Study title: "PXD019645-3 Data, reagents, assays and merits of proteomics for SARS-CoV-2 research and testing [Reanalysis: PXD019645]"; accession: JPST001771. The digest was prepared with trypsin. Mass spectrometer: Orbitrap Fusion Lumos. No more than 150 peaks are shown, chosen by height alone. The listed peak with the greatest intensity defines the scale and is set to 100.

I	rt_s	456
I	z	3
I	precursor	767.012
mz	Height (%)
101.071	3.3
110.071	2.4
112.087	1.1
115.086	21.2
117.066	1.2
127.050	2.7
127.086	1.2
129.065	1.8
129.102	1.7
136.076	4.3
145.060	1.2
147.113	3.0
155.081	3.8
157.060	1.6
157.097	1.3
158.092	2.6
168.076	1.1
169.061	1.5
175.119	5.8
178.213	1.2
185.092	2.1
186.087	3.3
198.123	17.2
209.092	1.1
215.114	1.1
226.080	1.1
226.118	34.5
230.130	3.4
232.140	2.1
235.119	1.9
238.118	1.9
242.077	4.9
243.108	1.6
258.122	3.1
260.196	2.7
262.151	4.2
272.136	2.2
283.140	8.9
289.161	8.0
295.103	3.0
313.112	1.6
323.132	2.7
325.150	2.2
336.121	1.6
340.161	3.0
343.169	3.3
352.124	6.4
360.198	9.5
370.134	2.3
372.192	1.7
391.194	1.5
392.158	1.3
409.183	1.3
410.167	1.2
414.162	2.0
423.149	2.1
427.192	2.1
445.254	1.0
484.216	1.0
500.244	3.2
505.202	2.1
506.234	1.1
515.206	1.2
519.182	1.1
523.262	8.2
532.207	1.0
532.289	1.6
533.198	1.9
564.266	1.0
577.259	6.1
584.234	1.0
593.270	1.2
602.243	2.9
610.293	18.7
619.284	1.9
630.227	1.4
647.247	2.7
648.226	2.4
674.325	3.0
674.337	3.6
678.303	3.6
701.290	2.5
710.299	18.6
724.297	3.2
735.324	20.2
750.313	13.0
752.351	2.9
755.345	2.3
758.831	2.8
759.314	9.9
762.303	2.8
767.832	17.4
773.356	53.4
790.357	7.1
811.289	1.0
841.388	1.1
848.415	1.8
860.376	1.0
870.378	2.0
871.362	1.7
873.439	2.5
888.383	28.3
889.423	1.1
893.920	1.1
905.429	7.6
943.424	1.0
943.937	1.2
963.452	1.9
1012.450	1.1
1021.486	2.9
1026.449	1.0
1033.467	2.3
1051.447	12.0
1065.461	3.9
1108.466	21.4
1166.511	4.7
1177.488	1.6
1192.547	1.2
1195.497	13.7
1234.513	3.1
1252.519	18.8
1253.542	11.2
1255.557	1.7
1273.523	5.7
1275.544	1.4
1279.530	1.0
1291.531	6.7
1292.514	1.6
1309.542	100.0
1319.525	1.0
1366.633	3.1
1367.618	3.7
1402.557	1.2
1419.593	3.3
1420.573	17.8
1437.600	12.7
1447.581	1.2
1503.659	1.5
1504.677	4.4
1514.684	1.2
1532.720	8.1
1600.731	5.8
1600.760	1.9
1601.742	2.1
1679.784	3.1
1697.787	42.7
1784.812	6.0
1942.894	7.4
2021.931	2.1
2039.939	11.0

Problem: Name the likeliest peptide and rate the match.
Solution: GSDPGTSPPHLSTC(cam)GLGTGEESR - confident, 99%

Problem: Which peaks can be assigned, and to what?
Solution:
1697.787: y16
735.324: y7
1253.542: y12
2039.939: y20
905.429: y9
1942.894: y19
577.259: y5
1784.812: y17
175.119: y1
1600.731: y15
242.077: b3-H2O
1166.511: y11
262.151: y2
1065.461: y10
678.303: y6
1679.784: y16-H2O
1366.633: y13
752.351: y14++
602.243: b7
127.050: b2-H2O
158.092: y1-NH3
110.071: imm. H
1601.742: y15 M+1
2021.931: y20-H2O
414.162: b5
848.415: y8
532.289: int(PPHLS)
391.194: y3
117.066: a2
515.206: b6
145.060: b2
112.087: imm. R-NH3
445.254: int(PPHL)
943.424: y18++
584.234: b7-H2O